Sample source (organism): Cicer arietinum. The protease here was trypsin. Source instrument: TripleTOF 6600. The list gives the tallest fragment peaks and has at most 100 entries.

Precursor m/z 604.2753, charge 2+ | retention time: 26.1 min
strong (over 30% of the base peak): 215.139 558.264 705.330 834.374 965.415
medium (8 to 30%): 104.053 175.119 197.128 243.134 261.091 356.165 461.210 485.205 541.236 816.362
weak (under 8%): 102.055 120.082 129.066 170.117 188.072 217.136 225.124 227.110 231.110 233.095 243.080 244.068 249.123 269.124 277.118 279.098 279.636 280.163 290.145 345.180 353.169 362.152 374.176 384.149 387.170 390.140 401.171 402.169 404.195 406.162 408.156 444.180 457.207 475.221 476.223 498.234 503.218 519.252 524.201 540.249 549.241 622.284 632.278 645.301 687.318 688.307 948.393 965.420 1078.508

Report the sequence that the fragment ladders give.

The precursor m/z of 604.2753 at charge 2+ translates to a neutral mass of 1206.536 Da.

Stepping through the y ions from the C-terminus, beginning from water plus a proton (19.018):
y1 175.119: +156.101 = R
y2 290.145: +115.026 = D
y4 461.210: +171.065 = a gap, perhaps G + N
y5 558.264: +97.054 = P
y6 705.330: +147.066 = F
y7 834.374: +129.044 = E
y8 965.415: +131.041 = M
y9 1078.508: +113.093 = L/I
Delta mass, final y ion to intact peptide (MH+): 129.04 = E

The b ladder begins at 1.007 (a proton) and is read from the N-terminus:
b2 243.134: +242.127 = a gap, perhaps E + L/I, or K + N
b3 374.176: +131.042 = M
b4 503.218: +129.042 = E

These singly charged ions give only part of the sequence: ELMEFP[171.065 Da]DR. Read L as L or I.

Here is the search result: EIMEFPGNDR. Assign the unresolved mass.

Gap 171.065 -> GN (171.064)
The whole peptide comes to 1206.534 Da, against 1206.536 measured.

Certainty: secure
Labelled peaks: 102.055 -> a1; 104.053 -> Imm-M; 120.082 -> Imm-F; 175.119 -> y1; 215.139 -> a2; 225.124 -> b2-H2O; 233.095 -> internal ME-CO; 243.080 -> internal ME-H2O; 243.134 -> b2; 249.123 -> internal EF-CO; 261.091 -> internal ME; 269.124 -> internal PGN; 277.118 -> internal EF; 279.636 -> y5 2+; 290.145 -> y2; 353.169 -> y6 2+; 356.165 -> b3-H2O; 374.176 -> b3; 384.149 -> internal PGND; 408.156 -> internal MEF; 444.180 -> y4-NH3; 461.210 -> y4; 475.221 -> a4; 485.205 -> b4-H2O; 503.218 -> b4; 540.249 -> y5-H2O; 541.236 -> y5-NH3; 558.264 -> y5; 632.278 -> b5-H2O; 687.318 -> y6-H2O; 688.307 -> y6-NH3; 705.330 -> y6; 816.362 -> y7-H2O; 834.374 -> y7; 948.393 -> y8-NH3; 965.415 -> y8; 1078.508 -> y9